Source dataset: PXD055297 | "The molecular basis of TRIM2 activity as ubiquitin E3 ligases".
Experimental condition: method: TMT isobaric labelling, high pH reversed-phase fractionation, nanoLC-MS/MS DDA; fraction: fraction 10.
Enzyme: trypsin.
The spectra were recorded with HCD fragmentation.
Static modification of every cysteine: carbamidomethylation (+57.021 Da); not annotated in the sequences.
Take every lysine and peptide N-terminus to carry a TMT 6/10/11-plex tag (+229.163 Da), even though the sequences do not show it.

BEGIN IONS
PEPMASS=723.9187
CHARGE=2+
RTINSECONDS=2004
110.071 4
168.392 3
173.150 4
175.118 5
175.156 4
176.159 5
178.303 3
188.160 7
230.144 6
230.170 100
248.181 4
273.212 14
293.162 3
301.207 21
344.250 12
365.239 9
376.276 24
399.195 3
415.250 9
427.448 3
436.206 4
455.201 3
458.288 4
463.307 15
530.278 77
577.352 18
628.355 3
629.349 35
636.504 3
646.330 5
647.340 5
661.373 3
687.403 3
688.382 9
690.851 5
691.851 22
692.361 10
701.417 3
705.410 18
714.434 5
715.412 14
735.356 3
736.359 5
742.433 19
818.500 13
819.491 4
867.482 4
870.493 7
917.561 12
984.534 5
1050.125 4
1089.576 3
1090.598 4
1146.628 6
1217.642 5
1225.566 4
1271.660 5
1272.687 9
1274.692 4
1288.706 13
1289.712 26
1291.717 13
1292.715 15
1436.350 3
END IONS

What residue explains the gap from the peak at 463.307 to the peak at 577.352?
The match is asparagine (N): gap 114.045, residue mass 114.043.

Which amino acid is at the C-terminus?
Lysine, i.e. K.

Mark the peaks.
- tag ion, 230.170
- b(3), 530.278
- b(4), 629.349
- y(1), 376.276
- b(1), 301.207
- b(5), 742.433
- y(4), 705.410
- y(3), 577.352
- y(2), 463.307
- parent-NH3++, 715.412
- a(1), 273.212
- y(5), 818.500
- y(6), 917.561
- b(2), 415.250
- y(4)-NH3, 688.382
- b(6), 870.493
- y(8), 1146.628
- a(5), 714.434
- b(7), 984.534
- y(4)-H2O, 687.403

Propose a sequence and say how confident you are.
ANDVIQNSK (prob. 0.99)

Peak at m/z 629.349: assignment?
m/z 629.349: b(4), the first 4 residues (ANDV), charge 1+.

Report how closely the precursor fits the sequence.
Taking 723.9195 as the calculated m/z, the error equals -1.1 ppm.

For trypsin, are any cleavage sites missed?
Zero missed sites.